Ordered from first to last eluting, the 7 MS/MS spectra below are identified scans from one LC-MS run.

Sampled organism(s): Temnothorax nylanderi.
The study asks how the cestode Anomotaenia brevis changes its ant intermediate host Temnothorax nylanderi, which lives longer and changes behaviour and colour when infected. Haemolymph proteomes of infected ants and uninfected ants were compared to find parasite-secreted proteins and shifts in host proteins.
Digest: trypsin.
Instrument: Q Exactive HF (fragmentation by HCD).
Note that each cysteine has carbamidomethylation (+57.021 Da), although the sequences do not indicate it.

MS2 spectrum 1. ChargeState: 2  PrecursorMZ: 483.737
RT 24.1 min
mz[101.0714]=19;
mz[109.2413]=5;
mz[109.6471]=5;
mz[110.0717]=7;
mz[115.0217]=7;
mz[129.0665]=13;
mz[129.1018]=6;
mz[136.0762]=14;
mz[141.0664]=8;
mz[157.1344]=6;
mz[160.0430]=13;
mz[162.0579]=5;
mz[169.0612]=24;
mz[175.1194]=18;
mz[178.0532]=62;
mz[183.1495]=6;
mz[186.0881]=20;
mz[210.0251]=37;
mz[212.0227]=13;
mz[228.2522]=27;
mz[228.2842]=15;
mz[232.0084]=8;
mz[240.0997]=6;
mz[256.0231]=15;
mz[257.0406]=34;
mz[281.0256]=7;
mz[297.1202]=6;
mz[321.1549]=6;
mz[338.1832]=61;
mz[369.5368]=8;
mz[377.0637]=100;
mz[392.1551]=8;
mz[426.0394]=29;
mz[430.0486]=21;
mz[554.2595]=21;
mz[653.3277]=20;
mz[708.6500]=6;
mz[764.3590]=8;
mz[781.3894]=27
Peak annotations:
mz,ion
175.1194,y1+
338.1832,y2+
554.2595,y4+
653.3277,y5+
781.3894,y6+
186.0881,b2+
321.1549,y2-NH3+
764.3590,y6-NH3+
169.0612,b2-NH3+
297.1202,b3-NH3+
101.0714,imm. Q
136.0762,imm. Y
Assignment: GQQVTDYR
Posterior probability: 0.99
Modified residues: none; Measured neutral mass: 965.459 Da

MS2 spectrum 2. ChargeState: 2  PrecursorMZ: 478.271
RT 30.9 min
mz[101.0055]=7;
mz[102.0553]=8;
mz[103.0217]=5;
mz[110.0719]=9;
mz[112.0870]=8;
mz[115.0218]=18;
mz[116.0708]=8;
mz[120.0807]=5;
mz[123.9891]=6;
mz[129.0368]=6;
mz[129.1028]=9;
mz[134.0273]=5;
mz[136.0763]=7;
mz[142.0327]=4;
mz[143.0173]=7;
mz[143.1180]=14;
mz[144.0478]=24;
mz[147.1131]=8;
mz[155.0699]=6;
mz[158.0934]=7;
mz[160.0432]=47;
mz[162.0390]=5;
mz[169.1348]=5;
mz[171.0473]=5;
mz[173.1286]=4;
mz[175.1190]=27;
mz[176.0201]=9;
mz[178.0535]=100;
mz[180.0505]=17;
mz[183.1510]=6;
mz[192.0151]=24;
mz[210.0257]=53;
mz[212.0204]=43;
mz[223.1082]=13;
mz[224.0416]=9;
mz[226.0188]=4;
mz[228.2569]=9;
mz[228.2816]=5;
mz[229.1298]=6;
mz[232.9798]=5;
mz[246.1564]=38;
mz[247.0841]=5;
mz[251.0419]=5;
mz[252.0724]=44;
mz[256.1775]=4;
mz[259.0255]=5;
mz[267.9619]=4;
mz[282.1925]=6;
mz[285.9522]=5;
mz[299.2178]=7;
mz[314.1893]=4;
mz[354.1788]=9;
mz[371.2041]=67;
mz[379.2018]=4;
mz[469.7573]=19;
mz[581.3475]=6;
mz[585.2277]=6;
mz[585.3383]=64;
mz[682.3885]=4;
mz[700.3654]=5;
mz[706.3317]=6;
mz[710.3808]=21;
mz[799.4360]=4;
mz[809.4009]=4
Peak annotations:
mz,ion
175.1190,y1+
246.1564,y2+
585.3383,y5+
700.3654,y6+
799.4360,y7+
256.1775,b2+
371.2041,b3+
581.3475,b5+
710.3808,b6+
158.0934,y1-NH3+
229.1298,y2-NH3+
354.1788,b3-NH3+
682.3885,a6+
469.7573,precursor-NH3++
102.0553,imm. E
112.0870,imm. R-NH3
Assignment: RVDPLEAR
Posterior probability: 0.99
Modified residues: none; Measured neutral mass: 954.527 Da

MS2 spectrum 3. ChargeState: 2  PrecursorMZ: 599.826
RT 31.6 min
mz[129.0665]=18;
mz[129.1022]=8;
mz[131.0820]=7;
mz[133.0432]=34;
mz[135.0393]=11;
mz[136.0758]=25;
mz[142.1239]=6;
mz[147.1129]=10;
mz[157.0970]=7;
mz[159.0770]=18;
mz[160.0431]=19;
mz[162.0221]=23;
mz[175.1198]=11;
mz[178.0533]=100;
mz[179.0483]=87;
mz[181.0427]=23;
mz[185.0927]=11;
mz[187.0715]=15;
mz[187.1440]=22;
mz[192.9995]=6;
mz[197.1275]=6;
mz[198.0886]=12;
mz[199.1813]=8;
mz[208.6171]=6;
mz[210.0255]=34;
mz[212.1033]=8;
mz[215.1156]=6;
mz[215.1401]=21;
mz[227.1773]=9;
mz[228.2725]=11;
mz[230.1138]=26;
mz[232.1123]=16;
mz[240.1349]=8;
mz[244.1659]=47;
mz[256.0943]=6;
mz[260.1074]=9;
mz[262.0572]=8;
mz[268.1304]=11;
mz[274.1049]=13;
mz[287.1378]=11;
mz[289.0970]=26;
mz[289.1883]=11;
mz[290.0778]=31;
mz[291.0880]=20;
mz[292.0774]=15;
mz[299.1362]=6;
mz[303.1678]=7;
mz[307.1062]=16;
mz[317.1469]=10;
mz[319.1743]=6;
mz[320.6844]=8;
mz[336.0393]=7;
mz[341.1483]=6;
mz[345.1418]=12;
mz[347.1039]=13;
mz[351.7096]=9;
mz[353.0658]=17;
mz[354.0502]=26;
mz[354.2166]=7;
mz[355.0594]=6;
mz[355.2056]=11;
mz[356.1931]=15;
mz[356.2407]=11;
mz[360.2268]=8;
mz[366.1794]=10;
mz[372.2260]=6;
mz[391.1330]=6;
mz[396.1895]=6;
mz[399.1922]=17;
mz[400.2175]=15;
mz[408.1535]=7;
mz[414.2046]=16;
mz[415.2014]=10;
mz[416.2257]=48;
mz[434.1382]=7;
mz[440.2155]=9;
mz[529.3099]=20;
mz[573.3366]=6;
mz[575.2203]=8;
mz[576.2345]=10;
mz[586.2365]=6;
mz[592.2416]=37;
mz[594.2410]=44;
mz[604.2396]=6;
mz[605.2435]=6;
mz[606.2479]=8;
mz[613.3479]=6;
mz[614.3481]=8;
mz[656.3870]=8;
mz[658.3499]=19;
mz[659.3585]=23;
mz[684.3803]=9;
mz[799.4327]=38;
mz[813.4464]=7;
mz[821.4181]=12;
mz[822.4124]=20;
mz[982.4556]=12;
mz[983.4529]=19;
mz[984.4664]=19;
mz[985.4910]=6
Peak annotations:
mz,ion
147.1129,y1+
289.1883,y3+
360.2268,y4+
573.3366,y6+
799.4327,y8+
215.1401,b2+
400.2175,b4+
129.1022,y1-H2O+
197.1275,b2-H2O+
821.4181,b8-H2O+
187.1440,a2+
244.1659,a3+
372.2260,a4+
Assignment: ITGQPENVAAAK
Posterior probability: 0.90
Modified residues: none; Measured neutral mass: 1197.637 Da
Probably mixed in: RKAEQAQCYELPSGR [z=3] - y1+ 175.1198, y3+ 319.1743, b3+ 356.2407, y4+ 416.2257, y5+ 529.3099, y6+ 658.3499, b6+ 684.3803

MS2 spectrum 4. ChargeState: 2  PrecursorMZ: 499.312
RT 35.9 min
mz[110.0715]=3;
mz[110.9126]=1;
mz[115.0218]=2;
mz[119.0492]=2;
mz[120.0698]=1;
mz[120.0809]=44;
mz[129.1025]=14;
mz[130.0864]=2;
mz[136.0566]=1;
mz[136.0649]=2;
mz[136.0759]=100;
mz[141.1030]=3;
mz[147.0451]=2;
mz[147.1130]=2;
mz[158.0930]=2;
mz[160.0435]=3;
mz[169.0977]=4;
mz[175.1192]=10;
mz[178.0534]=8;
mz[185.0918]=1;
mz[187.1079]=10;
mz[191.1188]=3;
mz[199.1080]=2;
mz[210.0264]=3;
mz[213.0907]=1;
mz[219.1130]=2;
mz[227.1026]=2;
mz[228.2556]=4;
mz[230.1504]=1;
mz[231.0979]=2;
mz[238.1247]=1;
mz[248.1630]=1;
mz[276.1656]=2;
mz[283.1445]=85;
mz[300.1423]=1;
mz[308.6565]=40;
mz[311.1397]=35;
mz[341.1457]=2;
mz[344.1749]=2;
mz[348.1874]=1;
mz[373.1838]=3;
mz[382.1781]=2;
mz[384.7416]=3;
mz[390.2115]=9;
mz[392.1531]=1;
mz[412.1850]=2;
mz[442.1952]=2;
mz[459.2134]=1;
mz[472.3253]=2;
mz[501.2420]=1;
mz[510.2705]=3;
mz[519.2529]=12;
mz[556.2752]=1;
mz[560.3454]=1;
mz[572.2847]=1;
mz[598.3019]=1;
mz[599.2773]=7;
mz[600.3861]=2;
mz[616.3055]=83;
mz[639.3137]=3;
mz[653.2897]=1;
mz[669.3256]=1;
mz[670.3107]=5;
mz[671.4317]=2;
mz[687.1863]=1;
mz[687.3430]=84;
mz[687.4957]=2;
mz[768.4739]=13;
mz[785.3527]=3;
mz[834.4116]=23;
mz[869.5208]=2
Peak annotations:
mz,ion
175.1192,y1+
472.3253,y4+
600.3861,y5+
768.4739,y7+
384.7416,y7++
869.5208,y8+
230.1504,b2+
158.0930,y1-NH3+
Assignment: KTPAQIALR
Posterior probability: 0.90
Modified residues: none; Measured neutral mass: 996.609 Da
Probably mixed in: YFAPENTR [z=2] - y2+ 276.1656, b2+ 311.1397, b3+ 382.1781, y3+ 390.2115, y4+ 519.2529, y5+ 616.3055, y6+ 687.3430, y7+ 834.4116

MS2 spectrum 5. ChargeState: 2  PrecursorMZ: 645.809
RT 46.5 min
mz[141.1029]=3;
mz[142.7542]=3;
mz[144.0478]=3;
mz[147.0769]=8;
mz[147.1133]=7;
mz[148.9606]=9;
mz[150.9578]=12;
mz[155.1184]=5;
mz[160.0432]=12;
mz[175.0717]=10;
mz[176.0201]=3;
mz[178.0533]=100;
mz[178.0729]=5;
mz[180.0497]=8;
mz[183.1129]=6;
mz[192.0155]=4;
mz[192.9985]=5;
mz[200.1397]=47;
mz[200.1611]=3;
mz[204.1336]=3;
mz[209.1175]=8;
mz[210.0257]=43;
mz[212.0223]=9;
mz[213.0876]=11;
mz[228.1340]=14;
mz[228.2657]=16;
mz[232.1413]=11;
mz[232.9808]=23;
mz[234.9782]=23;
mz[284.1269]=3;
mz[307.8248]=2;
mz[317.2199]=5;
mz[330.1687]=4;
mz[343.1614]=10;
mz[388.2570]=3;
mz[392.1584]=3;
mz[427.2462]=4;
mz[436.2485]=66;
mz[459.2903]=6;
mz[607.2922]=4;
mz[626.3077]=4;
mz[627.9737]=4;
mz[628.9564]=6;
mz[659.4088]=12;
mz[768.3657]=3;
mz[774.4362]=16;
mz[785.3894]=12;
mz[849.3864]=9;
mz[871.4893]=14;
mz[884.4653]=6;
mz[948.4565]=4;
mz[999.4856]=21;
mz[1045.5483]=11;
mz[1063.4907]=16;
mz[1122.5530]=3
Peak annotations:
mz,ion
232.1413,y2+
607.2922,y5+
849.3864,y7+
948.4565,y8+
1063.4907,y9+
228.1340,b2+
343.1614,b3+
785.3894,y7-CH4SO+
884.4653,y8-CH4SO+
999.4856,y9-CH4SO+
200.1397,a2+
Assignment: NIDVNQM[+15.9949]IDGR
Posterior probability: 0.98
Modified residues: oxidation on M7; Measured neutral mass: 1289.603 Da

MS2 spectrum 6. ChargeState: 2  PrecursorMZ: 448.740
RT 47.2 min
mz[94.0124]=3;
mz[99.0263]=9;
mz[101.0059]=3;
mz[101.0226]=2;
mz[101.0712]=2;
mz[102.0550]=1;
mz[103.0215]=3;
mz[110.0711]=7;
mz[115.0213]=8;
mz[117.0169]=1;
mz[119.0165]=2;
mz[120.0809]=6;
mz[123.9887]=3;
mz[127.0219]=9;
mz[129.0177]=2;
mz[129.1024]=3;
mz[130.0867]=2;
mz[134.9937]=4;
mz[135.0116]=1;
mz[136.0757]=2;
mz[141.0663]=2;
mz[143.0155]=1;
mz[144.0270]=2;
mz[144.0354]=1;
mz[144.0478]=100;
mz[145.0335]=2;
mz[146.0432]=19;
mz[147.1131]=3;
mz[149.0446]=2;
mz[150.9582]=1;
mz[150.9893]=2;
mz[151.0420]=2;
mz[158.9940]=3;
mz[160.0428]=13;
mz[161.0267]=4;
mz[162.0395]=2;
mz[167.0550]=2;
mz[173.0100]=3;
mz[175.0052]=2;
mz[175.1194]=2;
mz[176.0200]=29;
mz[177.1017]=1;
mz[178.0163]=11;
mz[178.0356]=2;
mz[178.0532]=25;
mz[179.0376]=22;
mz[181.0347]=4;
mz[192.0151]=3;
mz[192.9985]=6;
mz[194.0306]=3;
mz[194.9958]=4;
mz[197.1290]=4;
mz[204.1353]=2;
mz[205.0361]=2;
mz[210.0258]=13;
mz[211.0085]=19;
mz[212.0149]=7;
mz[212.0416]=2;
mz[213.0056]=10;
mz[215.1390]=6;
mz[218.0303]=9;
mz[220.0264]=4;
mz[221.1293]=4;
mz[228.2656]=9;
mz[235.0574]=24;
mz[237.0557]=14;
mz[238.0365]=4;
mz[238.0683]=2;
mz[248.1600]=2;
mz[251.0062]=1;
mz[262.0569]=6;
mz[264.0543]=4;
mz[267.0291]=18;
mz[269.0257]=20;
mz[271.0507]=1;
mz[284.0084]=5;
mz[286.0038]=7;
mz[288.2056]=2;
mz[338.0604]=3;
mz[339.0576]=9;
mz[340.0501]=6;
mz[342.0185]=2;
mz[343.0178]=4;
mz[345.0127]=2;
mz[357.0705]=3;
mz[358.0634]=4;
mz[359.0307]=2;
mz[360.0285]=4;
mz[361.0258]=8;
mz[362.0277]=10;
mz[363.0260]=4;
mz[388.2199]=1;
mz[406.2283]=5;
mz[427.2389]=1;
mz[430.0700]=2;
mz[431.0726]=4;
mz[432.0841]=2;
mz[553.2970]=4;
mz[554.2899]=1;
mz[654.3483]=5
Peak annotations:
mz,ion
147.1131,y1+
248.1600,y2+
406.2283,y4+
553.2970,y5+
654.3483,y6+
129.1024,y1-H2O+
130.0867,y1-NH3+
388.2199,y4-H2O+
102.0550,a1+
215.1390,a2+
120.0809,imm. F
Assignment: ELTFGTTK
Posterior probability: 0.90
Modified residues: none; Measured neutral mass: 895.465 Da

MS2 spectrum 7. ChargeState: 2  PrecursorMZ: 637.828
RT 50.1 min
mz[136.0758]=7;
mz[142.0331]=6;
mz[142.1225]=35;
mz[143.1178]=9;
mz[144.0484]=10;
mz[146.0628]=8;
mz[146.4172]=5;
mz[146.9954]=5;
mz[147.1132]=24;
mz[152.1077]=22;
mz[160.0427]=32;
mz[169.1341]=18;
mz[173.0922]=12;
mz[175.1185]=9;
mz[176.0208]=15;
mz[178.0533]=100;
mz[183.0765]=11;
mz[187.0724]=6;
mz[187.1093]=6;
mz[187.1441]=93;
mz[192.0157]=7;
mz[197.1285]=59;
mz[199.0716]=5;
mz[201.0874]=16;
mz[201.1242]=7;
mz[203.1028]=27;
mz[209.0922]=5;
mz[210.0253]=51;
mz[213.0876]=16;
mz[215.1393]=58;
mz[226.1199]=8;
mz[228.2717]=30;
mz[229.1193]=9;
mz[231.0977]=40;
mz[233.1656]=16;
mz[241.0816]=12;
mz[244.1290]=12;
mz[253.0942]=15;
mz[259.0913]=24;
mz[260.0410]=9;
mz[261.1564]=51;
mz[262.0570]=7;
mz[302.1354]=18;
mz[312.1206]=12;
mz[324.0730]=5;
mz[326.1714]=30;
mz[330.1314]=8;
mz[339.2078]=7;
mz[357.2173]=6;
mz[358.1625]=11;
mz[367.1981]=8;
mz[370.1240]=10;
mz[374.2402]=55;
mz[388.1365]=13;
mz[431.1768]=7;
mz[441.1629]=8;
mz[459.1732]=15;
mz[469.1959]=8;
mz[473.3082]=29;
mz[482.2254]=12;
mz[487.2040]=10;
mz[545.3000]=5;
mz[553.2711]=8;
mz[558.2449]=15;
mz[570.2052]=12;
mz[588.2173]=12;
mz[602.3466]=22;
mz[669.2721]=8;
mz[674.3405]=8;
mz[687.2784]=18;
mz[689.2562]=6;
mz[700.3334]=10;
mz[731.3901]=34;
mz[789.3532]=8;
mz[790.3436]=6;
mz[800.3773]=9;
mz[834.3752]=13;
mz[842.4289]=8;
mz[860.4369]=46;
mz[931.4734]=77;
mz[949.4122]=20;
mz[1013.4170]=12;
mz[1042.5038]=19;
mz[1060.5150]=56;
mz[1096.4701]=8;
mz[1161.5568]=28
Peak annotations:
mz,ion
147.1132,y1+
261.1564,y2+
374.2402,y3+
473.3082,y4+
602.3466,y5+
731.3901,y6+
860.4369,y7+
931.4734,y8+
1060.5150,y9+
1161.5568,y10+
215.1393,b2+
244.1290,y2-NH3+
357.2173,y3-NH3+
842.4289,y7-H2O+
1042.5038,y9-H2O+
197.1285,b2-H2O+
326.1714,b3-H2O+
187.1441,a2+
173.0922,internal EA-CO
183.0765,internal EA-H2O
201.0874,internal EA
201.1242,internal EV-CO
203.1028,internal TE-CO
213.0876,internal TE-H2O
229.1193,internal EV
231.0977,internal TE
241.0816,internal EE-H2O
259.0913,internal EE
302.1354,internal TEA
312.1206,internal EAE-H2O
330.1314,internal EAE
358.1625,internal EEV
370.1240,internal EEE-H2O
388.1365,internal EEE
431.1768,internal TEAE
459.1732,internal EAEE
487.2040,internal EEEV
Assignment: LTEAEEEVLNK
Posterior probability: 0.99
Modified residues: none; Measured neutral mass: 1273.641 Da